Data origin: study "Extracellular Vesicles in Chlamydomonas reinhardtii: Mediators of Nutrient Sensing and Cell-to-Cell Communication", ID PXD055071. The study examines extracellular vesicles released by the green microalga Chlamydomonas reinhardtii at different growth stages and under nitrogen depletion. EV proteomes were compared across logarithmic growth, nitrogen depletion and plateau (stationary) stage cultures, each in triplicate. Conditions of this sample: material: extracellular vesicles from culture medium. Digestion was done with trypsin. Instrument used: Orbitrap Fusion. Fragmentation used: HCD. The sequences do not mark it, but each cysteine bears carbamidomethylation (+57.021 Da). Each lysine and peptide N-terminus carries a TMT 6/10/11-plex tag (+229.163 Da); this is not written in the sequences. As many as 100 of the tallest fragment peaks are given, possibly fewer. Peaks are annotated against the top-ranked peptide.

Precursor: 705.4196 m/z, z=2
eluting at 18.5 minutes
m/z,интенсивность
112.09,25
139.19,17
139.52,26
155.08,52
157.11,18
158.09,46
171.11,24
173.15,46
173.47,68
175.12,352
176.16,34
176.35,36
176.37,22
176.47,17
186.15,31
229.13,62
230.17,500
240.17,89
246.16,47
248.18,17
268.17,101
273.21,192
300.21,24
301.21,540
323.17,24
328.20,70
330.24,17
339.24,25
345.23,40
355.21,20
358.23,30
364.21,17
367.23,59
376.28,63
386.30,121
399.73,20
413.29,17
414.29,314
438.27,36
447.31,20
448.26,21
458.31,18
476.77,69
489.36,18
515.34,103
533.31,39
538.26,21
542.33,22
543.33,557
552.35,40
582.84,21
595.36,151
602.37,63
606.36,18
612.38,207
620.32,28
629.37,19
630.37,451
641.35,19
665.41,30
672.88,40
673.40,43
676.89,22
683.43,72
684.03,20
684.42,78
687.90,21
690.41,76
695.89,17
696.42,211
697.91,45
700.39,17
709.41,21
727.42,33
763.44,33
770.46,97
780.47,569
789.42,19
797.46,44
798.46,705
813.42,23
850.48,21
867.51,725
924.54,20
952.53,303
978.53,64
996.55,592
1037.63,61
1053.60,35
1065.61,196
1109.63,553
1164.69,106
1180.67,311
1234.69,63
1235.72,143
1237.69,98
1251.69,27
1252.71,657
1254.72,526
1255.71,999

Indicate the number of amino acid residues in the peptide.
Number of residues: 12.

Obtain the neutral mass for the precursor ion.
Computed: 1408.825 Da. Method: (m/z − 1.00728) × 2.

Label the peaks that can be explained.
175.12 y1; 246.16 y2; 345.23 y3; 458.31 y4; 612.38 y6; 683.43 y7; 780.47 y8; 867.51 y9; 996.55 y10; 1109.63 y11; 301.21 b1; 414.29 b2; 543.33 b3; 630.37 b4; 727.42 b5; 798.46 b6; 952.53 b8; 1065.61 b9; 1164.69 b10; 1235.72 b11; 157.11 y1-H2O; 158.09 y1-NH3; 229.13 y2-NH3; 328.20 y3-NH3; 595.36 y6-NH3; 763.44 y8-NH3; 850.48 y9-NH3; 978.53 y10-H2O; 709.41 b5-H2O; 273.21 a1; 386.30 a2; 602.37 a4; 770.46 a6; 924.54 a8; 696.42 parent-H2O(2+); 155.08 internal-PG; 171.11 internal-GI; 268.17 internal-PGI; 323.17 internal-PAPG; 367.23 internal-PGIV; 438.27 internal-PGIVA; 112.09 imm(R-NH3); 230.17 whole tag

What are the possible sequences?
AIESPAPGIVAR
Posterior probability: 99%

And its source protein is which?
ATP synthase subunit alpha, chloroplastic (atpA, P26526), residues 129 to 140.